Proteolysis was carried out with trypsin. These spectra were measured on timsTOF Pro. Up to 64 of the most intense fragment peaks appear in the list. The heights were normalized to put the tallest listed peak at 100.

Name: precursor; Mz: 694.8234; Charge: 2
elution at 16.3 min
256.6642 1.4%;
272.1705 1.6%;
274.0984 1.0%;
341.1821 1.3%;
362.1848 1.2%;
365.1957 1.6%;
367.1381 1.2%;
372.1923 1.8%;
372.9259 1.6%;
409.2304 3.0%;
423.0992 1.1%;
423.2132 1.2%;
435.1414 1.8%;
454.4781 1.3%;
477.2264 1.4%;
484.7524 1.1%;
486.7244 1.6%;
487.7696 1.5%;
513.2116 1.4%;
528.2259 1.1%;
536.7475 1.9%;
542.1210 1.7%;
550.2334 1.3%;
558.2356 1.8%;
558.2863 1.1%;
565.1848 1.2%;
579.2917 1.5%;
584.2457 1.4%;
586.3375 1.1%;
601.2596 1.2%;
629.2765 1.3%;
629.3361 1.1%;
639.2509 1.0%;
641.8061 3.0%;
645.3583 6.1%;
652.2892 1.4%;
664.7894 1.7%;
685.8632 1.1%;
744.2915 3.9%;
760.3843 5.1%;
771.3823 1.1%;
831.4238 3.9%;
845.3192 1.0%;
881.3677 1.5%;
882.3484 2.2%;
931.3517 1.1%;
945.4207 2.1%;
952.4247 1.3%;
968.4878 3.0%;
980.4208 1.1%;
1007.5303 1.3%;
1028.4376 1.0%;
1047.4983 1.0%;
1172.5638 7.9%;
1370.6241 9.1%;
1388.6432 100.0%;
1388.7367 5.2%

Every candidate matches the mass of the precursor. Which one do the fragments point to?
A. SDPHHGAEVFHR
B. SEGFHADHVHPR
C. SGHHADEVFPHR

SEGFHADHVHPR, labeled B.

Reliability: very high, 99%
Peak annotations: 272.1705: y2, 409.2304: y3, 645.3583: y5, 760.3843: y6, 831.4238: y7, 968.4878: y8, 484.7524: y8(2+), 558.2863: y9(2+), 1172.5638: y10, 274.0984: b3, 558.2356: b5, 629.2765: b6, 744.2915: b7, 881.3677: b8, 980.4208: b9, 550.2334: b10-H2O(2+), 952.4247: a9, 1388.6432: prec